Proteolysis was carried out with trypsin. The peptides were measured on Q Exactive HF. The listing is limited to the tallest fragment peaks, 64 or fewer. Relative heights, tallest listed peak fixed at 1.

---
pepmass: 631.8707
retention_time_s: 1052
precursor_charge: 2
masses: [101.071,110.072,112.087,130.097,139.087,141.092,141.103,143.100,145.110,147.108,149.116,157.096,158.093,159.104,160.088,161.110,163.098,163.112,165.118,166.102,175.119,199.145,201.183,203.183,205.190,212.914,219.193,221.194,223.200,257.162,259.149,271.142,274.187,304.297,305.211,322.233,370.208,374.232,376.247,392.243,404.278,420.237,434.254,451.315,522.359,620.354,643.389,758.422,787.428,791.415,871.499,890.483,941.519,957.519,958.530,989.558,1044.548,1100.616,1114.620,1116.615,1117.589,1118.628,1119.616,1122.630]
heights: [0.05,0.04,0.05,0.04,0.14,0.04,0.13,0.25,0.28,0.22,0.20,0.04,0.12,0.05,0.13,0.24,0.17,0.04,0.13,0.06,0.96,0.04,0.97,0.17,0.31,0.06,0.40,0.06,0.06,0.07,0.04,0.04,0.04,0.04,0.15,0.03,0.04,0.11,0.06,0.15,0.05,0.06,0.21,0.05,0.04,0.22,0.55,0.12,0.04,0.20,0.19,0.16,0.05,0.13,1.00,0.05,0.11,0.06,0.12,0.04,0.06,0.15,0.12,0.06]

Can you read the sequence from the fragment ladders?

Neutral mass 1261.727 Da (precursor m/z 631.8707, 2+).

Reading the y ions from the C-terminus, with water plus a proton (19.018) as the start:
y1 175.119: +156.101 = R
y2 274.187: +99.068 = V
y? 643.389: +369.202 = a gap, left open
y? 758.422: +115.033 = D
y? 871.499: +113.077 = L/I
How far from the last y ion to MH+? 391.24 = S with the terminal +304.21

For the b series, read from the N-terminus and start from a proton (1.007):
b1 392.243: +391.236 = S with the terminal +304.21
b3 620.354: +228.111 = a gap that fits D + L/I, or E + V, or M + P (order open)
b5 791.415: +171.061 = a gap that fits G + N (order open)
b6 890.483: +99.068 = V
b7 989.558: +99.075 = V
The gap from the last b ion to the whole peptide (MH+, less water) is 255.17, which corresponds to a gap that fits R + V (order open)

Putting the steps together: (+304.21)-SLD<gap 171.061>VVVR. This is not a full sequence. L stands for leucine or isoleucine, which have the same mass.

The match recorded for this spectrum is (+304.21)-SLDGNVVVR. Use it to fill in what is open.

171.061 Da is GN, whose residues add up to 171.064.
The peptide's calculated mass is 1261.730 Da.

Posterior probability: 99%
Matched peaks:
* 112.09 = imm(R-NH3)
* 158.09 = y1-NH3
* 175.12 = y1
* 257.16 = y2-NH3
* 271.14 = internal GNV
* 274.19 = y2
* 305.21 = intact tag
* 370.21 = internal GNVV
* 392.24 = b1
* 620.35 = b3
* 643.39 = y6
* 758.42 = y7
* 791.42 = b5
* 871.50 = y8
* 890.48 = b6
* 989.56 = b7